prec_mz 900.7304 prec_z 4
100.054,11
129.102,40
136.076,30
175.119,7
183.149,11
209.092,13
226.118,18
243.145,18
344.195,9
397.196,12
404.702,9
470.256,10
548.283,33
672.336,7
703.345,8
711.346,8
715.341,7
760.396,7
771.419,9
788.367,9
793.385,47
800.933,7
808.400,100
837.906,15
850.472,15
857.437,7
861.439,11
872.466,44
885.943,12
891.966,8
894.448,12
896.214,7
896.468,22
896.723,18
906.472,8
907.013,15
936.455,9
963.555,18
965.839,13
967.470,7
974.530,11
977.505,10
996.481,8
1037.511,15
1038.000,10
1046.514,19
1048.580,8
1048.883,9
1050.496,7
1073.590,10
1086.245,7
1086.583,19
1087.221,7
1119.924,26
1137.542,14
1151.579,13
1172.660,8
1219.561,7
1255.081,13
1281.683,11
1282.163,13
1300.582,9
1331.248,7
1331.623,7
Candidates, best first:
* NKTIFTPHVDCGDFVIIVNADKVVLTGNKENAK [90%]
PTMs: none | Molecular formula: C160H259N43O49S | Calculated mass: 3598.8818 Da | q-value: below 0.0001 | Protein match: Large ribosomal subunit protein uL13 (rplM, B2URH4) | Protein positions: 40-72 | Protein's organism: Akkermansia muciniphila | Residues whose order the peaks leave open: N1-K2, I4-T6, P7-H8, D10-F14, N19-K22, G27-K33
Labelled peaks: 129.102 is y1-H2O, 226.118 is b2-NH3, 243.145 is b2, 344.195 is b3, 470.256 is b8 2+, 760.396 is y7, 788.367 is b14 2+, 800.933 is y15 2+, 837.906 is b15 2+, 850.472 is y16 2+, 861.439 is y8, 885.943 is b16-NH3 2+, 894.448 is b16 2+, 896.214 is precursor-H2O 4+, 896.468 is precursor-NH3 4+, 896.723 is precursor-NH3 4+ M+1, 907.013 is y17 2+, 963.555 is y18 2+, 965.839 is y27 3+, 974.530 is y9, 1073.590 is y10, 1086.245 is y30 3+, 1086.583 is y30 3+ M+1, 1119.924 is y31 3+, 1172.660 is y11, 1281.683 is y24 2+
Probable co-eluting peptide: DWKEIKVPSSWQTQGYGTPIYSNQPYPFER (4+, m/z 901.19): 175.119 is y1, 548.283 is y4, 672.336 is b5, 711.346 is y5, 808.400 is y6, 936.455 is y7, 1050.496 is y8

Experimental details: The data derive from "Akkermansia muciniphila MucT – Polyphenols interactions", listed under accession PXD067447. This sample is of Akkermansia muciniphila ATCC BAA-835 origin. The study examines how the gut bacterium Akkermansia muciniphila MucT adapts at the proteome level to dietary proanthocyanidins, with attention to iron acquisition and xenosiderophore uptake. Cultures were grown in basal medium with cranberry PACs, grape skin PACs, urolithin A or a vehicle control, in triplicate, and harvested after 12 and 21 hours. The protease used was trypsin. The spectra come from Orbitrap Exploris 480, and fragmentation was by HCD.